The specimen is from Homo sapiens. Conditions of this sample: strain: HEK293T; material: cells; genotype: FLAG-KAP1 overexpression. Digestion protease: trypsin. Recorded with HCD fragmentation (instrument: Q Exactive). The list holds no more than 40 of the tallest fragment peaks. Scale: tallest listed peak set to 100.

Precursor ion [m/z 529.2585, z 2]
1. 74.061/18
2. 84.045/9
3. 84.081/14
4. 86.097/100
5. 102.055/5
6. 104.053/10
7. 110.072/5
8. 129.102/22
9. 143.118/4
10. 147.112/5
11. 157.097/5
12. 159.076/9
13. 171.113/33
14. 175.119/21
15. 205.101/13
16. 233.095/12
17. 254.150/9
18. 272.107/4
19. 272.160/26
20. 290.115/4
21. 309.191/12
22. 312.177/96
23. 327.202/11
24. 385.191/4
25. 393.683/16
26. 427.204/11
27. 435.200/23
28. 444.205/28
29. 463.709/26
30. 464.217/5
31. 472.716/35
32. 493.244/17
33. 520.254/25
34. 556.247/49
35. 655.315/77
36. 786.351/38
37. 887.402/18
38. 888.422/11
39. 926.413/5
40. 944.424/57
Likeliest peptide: IGTMVEDHR
ID confidence: 99%
Other possibilities: -
Modifications: none | Calculated monoisotopic mass: 1056.5022 Da | Precursor mass error: +0.2 ppm | Bond coverage: 8 of 8 | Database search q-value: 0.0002 | Protein match: Zinc finger protein 562 (ZNF562, Q6V9R5) | Organism: Homo sapiens | Observed mass: 1056.502 Da | Stretches of unproven order: none
Annotation:
1. 74.061/18 (imm(T))
2. 84.045/9 (imm(E-18))
3. 84.081/14 (n/a)
4. 86.097/100 (imm(L/I))
5. 102.055/5 (imm(E))
6. 104.053/10 (imm(M))
7. 110.072/5 (imm(H))
8. 129.102/22 (n/a)
9. 143.118/4 (a2)
10. 147.112/5 (n/a)
11. 157.097/5 (n/a)
12. 159.076/9 (internal-GT)
13. 171.113/33 (b2)
14. 175.119/21 (y1)
15. 205.101/13 (internal-TM-28)
16. 233.095/12 (internal-TM)
17. 254.150/9 (b3-18)
18. 272.107/4 (internal-GTM-18)
19. 272.160/26 (b3)
20. 290.115/4 (internal-GTM)
21. 309.191/12 (n/a)
22. 312.177/96 (y2)
23. 327.202/11 (n/a)
24. 385.191/4 (b4-18)
25. 393.683/16 (y6^2)
26. 427.204/11 (y3)
27. 435.200/23 (y7-18^2)
28. 444.205/28 (y7^2)
29. 463.709/26 (y8-18^2)
30. 464.217/5 (n/a)
31. 472.716/35 (y8^2)
32. 493.244/17 (n/a)
33. 520.254/25 (parent-18^2)
34. 556.247/49 (y4)
35. 655.315/77 (y5)
36. 786.351/38 (y6)
37. 887.402/18 (y7)
38. 888.422/11 (n/a)
39. 926.413/5 (y8-18)
40. 944.424/57 (y8)